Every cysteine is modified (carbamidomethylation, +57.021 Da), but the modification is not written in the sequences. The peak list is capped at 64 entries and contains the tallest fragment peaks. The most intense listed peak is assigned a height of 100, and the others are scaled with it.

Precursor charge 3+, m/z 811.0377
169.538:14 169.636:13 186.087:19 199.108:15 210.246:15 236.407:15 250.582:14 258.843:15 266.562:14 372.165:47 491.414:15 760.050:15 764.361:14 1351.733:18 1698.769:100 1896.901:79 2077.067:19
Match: ANWYPTPEQQKEGWGADYYK, weak, 60%
Precursor neutral mass: 2430.091 Da
Ions assigned: 186.087 [b2], 199.108 [PT internal], 372.165 [b3], 1698.769 [y14], 1896.901 [y16]

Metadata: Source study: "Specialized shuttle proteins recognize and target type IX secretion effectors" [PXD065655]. organism=Flavobacterium johnsoniae. The sample: strain: CJ1827 (streptomycin-resistant derivative of ATCC 17061); material: cell lysate; medium: Casitone Yeast Extract (CYE); extract: anti-GFP co-immunoprecipitation after DSSO cross-linking. Proteins were cut into peptides with trypsin. Instrument used: Q Exactive Plus. Peaks come from MaxQuant's processed lists, in which most multiply charged fragments are given as 1+.